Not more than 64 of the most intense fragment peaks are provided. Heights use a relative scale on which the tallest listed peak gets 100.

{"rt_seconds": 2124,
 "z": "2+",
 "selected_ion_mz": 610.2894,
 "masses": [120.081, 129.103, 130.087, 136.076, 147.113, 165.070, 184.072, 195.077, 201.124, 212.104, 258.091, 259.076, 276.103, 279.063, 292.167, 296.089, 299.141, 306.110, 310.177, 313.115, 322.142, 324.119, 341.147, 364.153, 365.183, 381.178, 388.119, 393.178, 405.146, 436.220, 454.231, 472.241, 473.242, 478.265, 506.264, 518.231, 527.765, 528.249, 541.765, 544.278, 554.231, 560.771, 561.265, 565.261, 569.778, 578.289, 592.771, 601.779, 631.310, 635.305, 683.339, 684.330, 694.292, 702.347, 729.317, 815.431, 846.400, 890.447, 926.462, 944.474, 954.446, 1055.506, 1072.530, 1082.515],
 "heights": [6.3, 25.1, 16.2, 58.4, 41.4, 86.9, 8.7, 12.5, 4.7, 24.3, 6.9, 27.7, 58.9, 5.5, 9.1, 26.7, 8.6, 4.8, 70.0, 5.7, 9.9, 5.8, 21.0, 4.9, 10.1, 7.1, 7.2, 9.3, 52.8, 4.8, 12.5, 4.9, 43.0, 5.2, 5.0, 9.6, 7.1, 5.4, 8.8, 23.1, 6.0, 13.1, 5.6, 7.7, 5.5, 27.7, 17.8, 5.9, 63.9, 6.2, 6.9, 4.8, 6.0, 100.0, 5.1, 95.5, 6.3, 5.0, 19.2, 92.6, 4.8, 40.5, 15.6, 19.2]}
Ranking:
1. M[Oxidation]QELASAYYK	confident
Modified residues: oxidation on M1; Calculated mass: 1218.5591 Da; Mass error: +4.2 ppm; Matched intensity: 75%; Bonds covered: 9 of 9
Fragment matches:
y1	147.113
y2	310.177
y3	473.242
y4	544.278
y5	631.310
y6	702.347
y7	815.431
y8	944.474
y9	1072.530
b2	276.103
b3	405.146
b4	518.231
y1-H2O	129.103
y1-NH3	130.087
y2-H2O	292.167
y8-H2O	926.462
y9-NH3	1055.506
y9-H2O^2	527.765
b2-CH4SO	212.104
b2-H2O	258.091
b2-NH3	259.076
b3-CH4SO	341.147
b3-NH3	388.119
b4-CH4SO	454.231
b7-CH4SO	683.339
b8-CH4SO	846.400
parent-CH4SO^2	578.289
parent-NH3^2	601.779
int SAY	322.142
int ASAY	393.178
Imm-Y	136.076

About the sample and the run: Recorded for this sample: organism: Colpophyllia natans; material: coral nubbin (tissue with skeleton). Proteolytic enzyme: trypsin. Instrument: Orbitrap Fusion Lumos.